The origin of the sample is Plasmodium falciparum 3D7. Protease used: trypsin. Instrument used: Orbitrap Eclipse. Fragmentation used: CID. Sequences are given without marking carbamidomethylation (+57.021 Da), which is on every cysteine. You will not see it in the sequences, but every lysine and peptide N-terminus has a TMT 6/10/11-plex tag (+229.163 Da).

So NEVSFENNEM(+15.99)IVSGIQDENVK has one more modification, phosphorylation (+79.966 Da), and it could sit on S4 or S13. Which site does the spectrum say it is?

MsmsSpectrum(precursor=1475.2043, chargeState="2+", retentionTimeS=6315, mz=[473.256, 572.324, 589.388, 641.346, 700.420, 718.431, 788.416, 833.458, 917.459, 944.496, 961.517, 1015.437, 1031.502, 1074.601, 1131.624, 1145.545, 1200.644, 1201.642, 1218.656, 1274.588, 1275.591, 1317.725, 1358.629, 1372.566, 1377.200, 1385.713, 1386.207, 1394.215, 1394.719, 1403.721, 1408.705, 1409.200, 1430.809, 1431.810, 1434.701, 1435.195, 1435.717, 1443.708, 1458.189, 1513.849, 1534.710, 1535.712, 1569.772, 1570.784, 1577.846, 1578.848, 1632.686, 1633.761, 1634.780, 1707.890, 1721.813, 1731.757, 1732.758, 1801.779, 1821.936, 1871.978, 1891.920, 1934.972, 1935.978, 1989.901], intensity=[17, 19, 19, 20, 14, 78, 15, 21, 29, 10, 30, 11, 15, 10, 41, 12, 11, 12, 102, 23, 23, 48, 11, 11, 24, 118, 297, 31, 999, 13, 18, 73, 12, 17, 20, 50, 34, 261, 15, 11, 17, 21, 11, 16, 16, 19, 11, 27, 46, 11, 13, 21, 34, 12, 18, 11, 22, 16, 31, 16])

The modification sits at S4, so the peptide is NEVS(+79.97)FENNEM(+15.99)IVSGIQDENVK. The assignment to S4 agrees with y9 at 1218.656, y10 at 1317.725 and b12 at 1731.757, while the assignment to S13 does not.

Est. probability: 0.99
Peak assignments: y9 at 1218.656 | y4 at 718.431 | y10 at 1317.725 | y8 at 1131.624 | b12 isotope at 1732.758 | y15 isotope at 1935.978 | y6 at 961.517 | b6-H3PO4 at 917.459 | b9-H3PO4 isotope at 1275.591 | b9-H3PO4 at 1274.588 | b11-H3PO4 isotope at 1535.712 | b12 at 1731.757 | y5 at 833.458 | b4-H3PO4 at 641.346 | b3 at 572.324 | y3 at 589.388 | y12 isotope at 1578.848 | b2 at 473.256 | y11 isotope at 1431.810 | b11-H3PO4 at 1534.710 | y12 at 1577.846 | y15 at 1934.972 | b7-H3PO4 at 1031.502 | b5-H3PO4 at 788.416 | y4-H2O at 700.420 | b8-H3PO4 at 1145.545 | y9-H2O isotope at 1201.642 | y11 at 1430.809 | b11 at 1632.686 | y12-CH4SO at 1513.849 | b9 at 1372.566 | b6 at 1015.437 | y9-H2O at 1200.644 | y7 at 1074.601 | y6-NH3 at 944.496